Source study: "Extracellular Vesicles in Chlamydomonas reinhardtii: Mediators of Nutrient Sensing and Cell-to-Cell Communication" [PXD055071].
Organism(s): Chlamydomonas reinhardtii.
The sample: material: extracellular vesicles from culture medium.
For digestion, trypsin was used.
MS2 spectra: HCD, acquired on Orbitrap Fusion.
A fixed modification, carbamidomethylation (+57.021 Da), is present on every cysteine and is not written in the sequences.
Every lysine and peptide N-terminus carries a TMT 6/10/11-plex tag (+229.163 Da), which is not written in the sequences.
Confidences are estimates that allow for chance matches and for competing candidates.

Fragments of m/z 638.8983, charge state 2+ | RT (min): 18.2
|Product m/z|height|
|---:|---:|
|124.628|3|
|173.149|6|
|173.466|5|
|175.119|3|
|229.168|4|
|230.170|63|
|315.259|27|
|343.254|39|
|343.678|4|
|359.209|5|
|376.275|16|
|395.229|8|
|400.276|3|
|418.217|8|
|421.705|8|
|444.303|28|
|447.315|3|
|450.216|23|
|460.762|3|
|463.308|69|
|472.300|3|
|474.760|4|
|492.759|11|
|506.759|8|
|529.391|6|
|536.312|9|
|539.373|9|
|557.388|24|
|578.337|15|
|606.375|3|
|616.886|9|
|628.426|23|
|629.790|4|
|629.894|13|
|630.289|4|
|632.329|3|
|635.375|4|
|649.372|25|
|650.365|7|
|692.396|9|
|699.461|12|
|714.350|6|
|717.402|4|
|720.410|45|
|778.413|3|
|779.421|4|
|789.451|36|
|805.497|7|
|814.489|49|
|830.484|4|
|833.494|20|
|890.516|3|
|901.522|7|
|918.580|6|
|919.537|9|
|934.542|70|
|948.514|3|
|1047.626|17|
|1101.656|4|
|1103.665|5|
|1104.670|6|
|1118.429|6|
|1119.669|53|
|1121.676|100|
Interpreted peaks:
* 376.28 = y1
* 463.31 = y2
* 578.34 = y3
* 649.37 = y4
* 720.41 = y5
* 833.49 = y6
* 934.54 = y7
* 343.25 = b1
* 444.30 = b2
* 557.39 = b3
* 628.43 = b4
* 699.46 = b5
* 814.49 = b6
* 901.52 = b7
* 539.37 = b3-H2O
* 315.26 = a1
* 529.39 = a3
* 629.89 = parent-H2O 2+
* 230.17 = whole tag
Call: ITIAADSK - confident, 99%
Modifications: only the fixed ones
Protein match: Intraflagellar transport protein 57 (IFT57, Q2XQY7)
Position in protein: 297-304
Precursor neutral mass: 1275.782 Da
Order taken from the database: none
Further peaks fit a co-eluting peptide: EM(+15.99)AHQGLLPGVCK [z=3] - y3 635.38, y4 692.40, b4 714.35, y5 789.45